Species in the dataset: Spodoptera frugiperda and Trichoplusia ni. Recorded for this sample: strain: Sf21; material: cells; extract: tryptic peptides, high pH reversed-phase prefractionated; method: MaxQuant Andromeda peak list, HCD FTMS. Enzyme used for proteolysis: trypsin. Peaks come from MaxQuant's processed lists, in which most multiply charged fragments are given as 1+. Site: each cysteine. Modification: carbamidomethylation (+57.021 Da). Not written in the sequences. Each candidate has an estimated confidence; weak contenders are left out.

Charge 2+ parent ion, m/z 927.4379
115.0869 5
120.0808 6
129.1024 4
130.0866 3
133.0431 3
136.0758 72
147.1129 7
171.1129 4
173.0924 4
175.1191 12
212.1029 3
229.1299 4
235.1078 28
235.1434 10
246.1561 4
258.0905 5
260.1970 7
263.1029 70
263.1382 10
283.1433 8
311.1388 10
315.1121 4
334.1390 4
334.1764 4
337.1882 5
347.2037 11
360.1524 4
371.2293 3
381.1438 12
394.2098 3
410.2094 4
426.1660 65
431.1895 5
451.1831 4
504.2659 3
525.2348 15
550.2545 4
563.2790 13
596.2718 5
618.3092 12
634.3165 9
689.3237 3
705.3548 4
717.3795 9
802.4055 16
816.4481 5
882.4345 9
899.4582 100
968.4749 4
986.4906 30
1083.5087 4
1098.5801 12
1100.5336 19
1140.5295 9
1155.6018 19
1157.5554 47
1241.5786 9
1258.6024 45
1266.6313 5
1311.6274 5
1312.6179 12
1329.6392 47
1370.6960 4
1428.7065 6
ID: DFYVATGNSPPAASETAR
Confidence in the match: very strong
Mods: none; Molecular formula: C80H120N22O29; Calculated mass: 1852.8592 Da; Error: +1.1 ppm; Cleavages seen: 15 of 17; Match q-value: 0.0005; From protein: non-specific serine/threonine protein kinase (LOC118274441, A0A9R0DC50); Location: 351-368; Order not shown by the fragments: D1-F2, S14-E15
Assignments:
mz,ion
899.4582,y9
136.0758,imm(Y)
263.1029,b2
426.1660,b3
1329.6392,y14
1157.5554,y12
1258.6024,y13
986.4906,y10
235.1078,a2
1100.5336,y11
802.4055,y8
525.2348,b4
563.2790,y5
1312.6179,y14-NH3
175.1191,y1
347.2037,y3
235.1434,int YV-CO
311.1388,int FY
263.1382,int YV
882.4345,y9-NH3
1140.5295,y12-NH3
634.3165,y6
1241.5786,y13-NH3
283.1433,int FY-CO
1428.7065,y15
120.0808,imm(F)
596.2718,b5
337.1882,int PPAA
1311.6274,y14-H2O
1083.5087,y11-NH3
968.4749,y10-H2O
171.1129,int VA
229.1299,y2-NH3
334.1764,int YVA
705.3548,y7
173.0924,int AT
246.1561,y2
360.1524,int TGNS
410.2094,int FYV